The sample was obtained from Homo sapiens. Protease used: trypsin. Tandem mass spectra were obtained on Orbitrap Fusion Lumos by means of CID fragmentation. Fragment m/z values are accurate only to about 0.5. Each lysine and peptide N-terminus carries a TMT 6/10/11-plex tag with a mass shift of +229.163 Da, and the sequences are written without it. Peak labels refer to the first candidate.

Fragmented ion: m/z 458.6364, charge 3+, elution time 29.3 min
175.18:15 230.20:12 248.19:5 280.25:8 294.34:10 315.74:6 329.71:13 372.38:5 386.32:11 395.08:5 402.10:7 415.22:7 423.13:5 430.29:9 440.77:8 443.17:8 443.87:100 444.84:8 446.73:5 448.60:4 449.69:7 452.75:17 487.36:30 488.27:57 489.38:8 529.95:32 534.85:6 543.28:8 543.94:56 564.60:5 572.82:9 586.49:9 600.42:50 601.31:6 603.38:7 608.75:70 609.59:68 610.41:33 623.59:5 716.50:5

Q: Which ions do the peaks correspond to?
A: 443.87 = b4^2 | 488.27 = y4 | 543.94 = b6^2 | 600.42 = b7^2 | 487.36 = b5^2 | 452.75 = parent-H2O^3 | 175.18 = y1 | 329.71 = b2^2 | 386.32 = b3^2 | 294.34 = b1^2 | 489.38 = y4 13C | 603.38 = y5 | 716.50 = y6

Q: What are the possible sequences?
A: KALDSILR
Estimated probability: 99%

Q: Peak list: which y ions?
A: y1, y4, y5 and y6.

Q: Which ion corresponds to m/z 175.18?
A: At m/z 175.18 the ion is y1, which denotes the last residue (R), charge 1+.

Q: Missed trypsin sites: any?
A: It contains 1, located after K1.